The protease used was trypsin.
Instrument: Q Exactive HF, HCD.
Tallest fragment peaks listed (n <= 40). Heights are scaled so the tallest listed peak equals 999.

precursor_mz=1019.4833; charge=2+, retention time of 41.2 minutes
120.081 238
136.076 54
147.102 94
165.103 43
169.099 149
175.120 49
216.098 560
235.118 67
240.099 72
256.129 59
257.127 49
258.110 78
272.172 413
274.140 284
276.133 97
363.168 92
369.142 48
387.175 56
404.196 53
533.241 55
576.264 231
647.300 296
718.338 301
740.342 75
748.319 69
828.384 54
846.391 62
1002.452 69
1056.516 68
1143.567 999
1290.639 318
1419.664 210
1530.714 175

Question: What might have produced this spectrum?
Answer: SQFQQEFPSLQAAGDQEK [0.99]

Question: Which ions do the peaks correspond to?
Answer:
y11 1143.567
b2 216.098
y12 1290.639
y7 718.338
y6 647.300
immonium F 120.081
y5 576.264
y13 1419.664
y14-NH3 1530.714
int(QF) 276.133
b3 363.168
int(QE) 258.110
int(QE-H2O) 240.099
b6 748.319
y8 846.391
y8-H2O 828.384
int(QFQ) 404.196
int(QQ) 257.127

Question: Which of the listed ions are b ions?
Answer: b2, b3 and b6.

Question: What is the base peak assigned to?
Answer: The ion observed at m/z 1143.567 is y11. It represents the last 11 residues (PSLQAAGDQEK), charge 1+.

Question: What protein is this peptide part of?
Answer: Protein PRRC2C (PRRC2C, Q9Y520), residues 137 to 154.